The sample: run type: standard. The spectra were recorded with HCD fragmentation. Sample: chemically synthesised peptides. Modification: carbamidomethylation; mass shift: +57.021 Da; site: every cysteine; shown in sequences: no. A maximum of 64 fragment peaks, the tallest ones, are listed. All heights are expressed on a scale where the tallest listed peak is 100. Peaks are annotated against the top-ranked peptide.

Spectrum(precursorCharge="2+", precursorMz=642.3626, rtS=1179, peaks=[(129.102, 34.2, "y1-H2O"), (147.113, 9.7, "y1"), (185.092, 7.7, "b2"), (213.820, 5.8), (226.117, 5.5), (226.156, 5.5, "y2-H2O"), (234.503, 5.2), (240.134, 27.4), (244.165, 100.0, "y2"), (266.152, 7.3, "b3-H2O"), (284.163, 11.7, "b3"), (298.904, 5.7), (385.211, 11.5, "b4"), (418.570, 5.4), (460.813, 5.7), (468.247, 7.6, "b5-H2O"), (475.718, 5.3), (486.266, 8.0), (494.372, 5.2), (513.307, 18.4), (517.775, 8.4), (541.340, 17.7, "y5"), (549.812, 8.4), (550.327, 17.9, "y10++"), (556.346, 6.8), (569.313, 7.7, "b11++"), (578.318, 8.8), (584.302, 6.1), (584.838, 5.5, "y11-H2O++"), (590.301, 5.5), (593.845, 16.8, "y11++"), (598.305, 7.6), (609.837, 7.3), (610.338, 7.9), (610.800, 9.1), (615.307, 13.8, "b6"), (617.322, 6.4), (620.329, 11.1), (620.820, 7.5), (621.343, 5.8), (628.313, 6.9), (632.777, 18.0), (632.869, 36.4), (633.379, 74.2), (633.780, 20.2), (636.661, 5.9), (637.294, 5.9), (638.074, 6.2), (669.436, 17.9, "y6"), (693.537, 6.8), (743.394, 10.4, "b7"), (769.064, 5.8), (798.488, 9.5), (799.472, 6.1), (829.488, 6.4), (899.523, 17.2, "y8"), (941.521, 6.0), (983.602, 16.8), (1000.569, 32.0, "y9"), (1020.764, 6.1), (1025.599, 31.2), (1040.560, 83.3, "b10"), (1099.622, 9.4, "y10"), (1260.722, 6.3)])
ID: PSVTTEKPTVPK
How sure: 99%
Molecular formula: C57H98N14O19; Theoretical neutral mass: 1282.7133 Da; Mass error: -2.0 ppm; Matched intensity: 48%; Backbone bonds with an ion: 8 of 11